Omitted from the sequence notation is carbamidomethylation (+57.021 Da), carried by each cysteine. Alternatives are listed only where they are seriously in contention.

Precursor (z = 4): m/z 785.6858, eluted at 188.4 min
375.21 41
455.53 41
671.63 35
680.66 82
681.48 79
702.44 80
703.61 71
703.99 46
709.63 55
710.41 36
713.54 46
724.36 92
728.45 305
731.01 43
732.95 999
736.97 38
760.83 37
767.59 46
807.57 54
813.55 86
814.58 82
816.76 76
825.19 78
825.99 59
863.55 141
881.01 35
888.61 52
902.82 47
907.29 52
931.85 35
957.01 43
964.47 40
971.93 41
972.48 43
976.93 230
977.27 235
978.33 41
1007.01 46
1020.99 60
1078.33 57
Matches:
1. VLPELN[+0.9840]GKLTGM[+15.9949]AFRVPTPNVSVVDLTVR (50%)
Observed mass: 3138.714 Da
Fragment ions: 375.21 = y3, 680.66 = b19+++, 702.44 = y6, 724.36 = b7, 813.55 = b23+++, 863.55 = b16-H2O++ or y24+++, 888.61 = y8, 976.93 = y27+++

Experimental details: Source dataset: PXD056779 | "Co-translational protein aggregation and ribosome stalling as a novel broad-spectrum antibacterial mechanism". The analysed material came from Escherichia coli. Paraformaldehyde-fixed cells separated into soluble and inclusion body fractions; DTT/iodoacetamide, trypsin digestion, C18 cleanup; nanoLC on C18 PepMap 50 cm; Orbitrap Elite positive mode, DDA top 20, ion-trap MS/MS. Sample conditions: material: cells. Digestion enzyme: trypsin. Instrument | LTQ Orbitrap Elite. Low-resolution MS/MS; allow 0.5 m/z on fragment masses.